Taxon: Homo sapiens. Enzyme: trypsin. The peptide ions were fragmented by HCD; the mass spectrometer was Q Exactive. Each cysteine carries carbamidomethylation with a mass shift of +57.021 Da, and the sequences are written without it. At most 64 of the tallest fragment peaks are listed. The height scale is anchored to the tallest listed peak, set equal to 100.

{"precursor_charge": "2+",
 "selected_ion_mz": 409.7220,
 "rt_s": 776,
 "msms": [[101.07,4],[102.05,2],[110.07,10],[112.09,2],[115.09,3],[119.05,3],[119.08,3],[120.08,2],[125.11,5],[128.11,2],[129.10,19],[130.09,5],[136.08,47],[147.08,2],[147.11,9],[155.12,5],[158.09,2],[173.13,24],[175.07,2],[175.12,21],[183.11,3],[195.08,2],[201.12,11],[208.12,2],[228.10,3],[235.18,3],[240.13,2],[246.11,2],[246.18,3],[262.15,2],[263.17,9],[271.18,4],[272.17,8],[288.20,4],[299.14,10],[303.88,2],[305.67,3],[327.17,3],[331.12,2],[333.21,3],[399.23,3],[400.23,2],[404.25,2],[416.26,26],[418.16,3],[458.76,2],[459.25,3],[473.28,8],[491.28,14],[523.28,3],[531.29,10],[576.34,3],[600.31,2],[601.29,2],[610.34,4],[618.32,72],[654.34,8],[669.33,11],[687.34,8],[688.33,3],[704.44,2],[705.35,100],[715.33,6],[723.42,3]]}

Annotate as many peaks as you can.
y1 175.12; y2 288.20; y3 416.26; y4 531.29; y5 618.32; y6 705.35; b2 201.12; y1-NH3 158.09; y2-NH3 271.18; y3-NH3 399.23; y5-H2O 600.31; y5-NH3 601.29; y6-H2O 687.34; b2-H2O 183.11; a2 173.13; int. SS-CO 147.08; int. SS 175.07; int. SDQ 331.12; int. SSDQ 418.16; Imm-Q 101.07; Imm-R-NH3 112.09

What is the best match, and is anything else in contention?
LSSDQIR
Conf.: 99%

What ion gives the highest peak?
Peak m/z 705.35 -> y6: the last 6 residues (SSDQIR), charge 1+.

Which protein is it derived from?
Phosphatidate phosphatase LPIN3 (LPIN3, Q9BQK8), residues 596 to 602.